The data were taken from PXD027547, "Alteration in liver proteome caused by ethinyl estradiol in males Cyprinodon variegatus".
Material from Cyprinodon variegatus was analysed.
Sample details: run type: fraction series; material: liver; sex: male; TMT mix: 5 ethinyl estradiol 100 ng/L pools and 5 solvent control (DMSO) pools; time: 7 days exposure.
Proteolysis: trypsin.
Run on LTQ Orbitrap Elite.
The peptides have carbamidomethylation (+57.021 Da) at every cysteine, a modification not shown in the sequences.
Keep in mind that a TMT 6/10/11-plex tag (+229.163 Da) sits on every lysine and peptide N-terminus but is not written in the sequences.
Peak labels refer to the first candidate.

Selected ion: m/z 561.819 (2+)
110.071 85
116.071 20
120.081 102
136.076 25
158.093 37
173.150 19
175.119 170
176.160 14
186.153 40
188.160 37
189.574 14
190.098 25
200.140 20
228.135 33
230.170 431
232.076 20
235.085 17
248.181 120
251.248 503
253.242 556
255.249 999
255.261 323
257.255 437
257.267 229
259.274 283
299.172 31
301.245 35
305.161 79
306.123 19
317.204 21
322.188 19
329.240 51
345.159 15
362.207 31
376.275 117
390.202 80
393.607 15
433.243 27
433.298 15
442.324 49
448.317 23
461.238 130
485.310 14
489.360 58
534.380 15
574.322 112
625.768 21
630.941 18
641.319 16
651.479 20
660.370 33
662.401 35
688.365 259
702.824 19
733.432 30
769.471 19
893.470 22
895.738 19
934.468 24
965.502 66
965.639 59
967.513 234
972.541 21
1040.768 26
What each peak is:
| m/z | ion |
|---|---|
| 120.081 | F immonium |
| 158.093 | y1-NH3 |
| 175.119 | y1 |
| 230.170 | tag ion |
| 305.161 | y2-NH3 |
| 322.188 | y2 |
| 362.207 | a1 |
| 390.202 | b1 |
| 433.243 | a2 |
| 461.238 | b2 |
| 574.322 | b3 |
| 660.370 | a4 |
| 662.401 | y5 |
| 688.365 | b4 |
| 733.432 | y6 |
Assignment: CALNIFR
Estimated probability: 98%
Monoisotopic mass: 1121.6218 Da
Matched intensity: 24%
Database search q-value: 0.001
Stretches of unproven order: none